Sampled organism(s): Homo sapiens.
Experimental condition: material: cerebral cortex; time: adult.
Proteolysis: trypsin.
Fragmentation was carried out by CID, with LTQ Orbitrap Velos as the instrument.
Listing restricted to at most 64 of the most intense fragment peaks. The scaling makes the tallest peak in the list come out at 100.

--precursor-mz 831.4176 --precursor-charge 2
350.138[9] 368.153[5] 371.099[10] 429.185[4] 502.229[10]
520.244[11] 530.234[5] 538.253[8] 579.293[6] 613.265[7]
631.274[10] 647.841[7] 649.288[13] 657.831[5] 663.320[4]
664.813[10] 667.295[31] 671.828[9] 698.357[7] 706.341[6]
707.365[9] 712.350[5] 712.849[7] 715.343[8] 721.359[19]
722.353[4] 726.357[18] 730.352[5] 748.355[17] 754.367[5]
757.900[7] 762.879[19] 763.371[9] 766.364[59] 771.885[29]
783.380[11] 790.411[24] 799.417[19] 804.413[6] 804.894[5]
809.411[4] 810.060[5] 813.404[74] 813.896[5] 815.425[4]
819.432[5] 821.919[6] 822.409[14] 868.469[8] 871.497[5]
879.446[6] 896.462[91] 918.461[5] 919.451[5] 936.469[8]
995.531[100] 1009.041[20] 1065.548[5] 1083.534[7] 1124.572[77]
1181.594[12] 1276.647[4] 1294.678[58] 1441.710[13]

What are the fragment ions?
538.253 y5; 667.295 y6; 766.364 y7; 879.446 y8; 936.469 y9; 1083.534 y10; 579.293 b5; 726.357 b6; 783.380 b7; 896.462 b8; 995.531 b9; 1124.572 b10; 1181.594 b11; 1294.678 b12; 647.841 b12 2+; 1441.710 b13; 721.359 b13 2+; 771.885 b14 2+; 350.138 y3-H2O; 520.244 y5-H2O; 649.288 y6-H2O; 748.355 y7-H2O; 918.461 y9-H2O; 712.350 b13-H2O 2+; 712.849 b13-NH3 2+; 762.879 b14-H2O 2+; 763.371 b14-NH3 2+; 698.357 a6; 868.469 a8; 799.417 parent-CH4SO 2+; 822.409 parent-H2O 2+

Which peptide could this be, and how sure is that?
{"VIHDNFGIVEGLM[Oxidation]TT": "99%"}